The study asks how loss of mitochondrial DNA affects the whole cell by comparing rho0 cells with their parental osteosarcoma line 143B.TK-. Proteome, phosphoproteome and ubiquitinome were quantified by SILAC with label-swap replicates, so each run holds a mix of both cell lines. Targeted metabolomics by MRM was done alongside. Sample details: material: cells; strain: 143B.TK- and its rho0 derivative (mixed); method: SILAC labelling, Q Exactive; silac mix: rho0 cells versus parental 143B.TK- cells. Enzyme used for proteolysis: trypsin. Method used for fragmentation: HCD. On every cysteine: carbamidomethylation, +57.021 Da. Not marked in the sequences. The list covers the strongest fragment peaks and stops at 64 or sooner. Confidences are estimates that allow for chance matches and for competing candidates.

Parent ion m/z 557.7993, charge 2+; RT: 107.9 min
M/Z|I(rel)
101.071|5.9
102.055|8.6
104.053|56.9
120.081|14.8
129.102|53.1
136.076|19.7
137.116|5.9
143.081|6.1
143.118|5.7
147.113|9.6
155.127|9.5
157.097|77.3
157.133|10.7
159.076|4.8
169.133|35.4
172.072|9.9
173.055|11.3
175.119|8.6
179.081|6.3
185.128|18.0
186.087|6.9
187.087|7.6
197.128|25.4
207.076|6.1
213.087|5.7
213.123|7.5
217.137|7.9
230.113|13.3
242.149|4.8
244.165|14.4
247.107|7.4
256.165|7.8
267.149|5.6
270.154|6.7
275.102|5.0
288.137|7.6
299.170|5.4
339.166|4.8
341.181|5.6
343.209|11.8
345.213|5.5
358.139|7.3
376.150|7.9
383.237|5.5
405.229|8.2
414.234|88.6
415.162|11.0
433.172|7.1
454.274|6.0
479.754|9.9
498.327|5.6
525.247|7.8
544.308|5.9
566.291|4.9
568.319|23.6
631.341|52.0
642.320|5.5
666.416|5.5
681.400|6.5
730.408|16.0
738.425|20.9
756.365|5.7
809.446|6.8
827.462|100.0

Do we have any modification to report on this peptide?
Yes. Modification entry: carbamylation on the N-terminus.

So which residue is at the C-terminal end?
Lysine (K)

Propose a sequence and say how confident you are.
1. [+43.0058]-LMPVSAQTPK: 99%

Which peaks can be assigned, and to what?
827.462 = y8; 414.234 = y8++; 157.097 = b1; 104.053 = imm M; 129.102 = a1; 631.341 = y6; 169.133 = int. PV-CO; 197.128 = int. PV; 730.408 = y7; 244.165 = y2; 230.113 = int. QT; 479.754 = y9++; 147.113 = y1; 405.229 = y8-H2O++; 288.137 = b2; 809.446 = y8-H2O; 101.071 = imm Q; 544.308 = y5; 345.213 = y3; 159.076 = int. SA

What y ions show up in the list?
y1, y2, y3, y5, y6, y7, y8 and y9.

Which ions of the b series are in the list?
b1 and b2.

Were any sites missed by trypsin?
None.

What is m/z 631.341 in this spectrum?
The annotation at m/z 631.341 is y6, which stands for the last 6 residues (SAQTPK), charge 1+.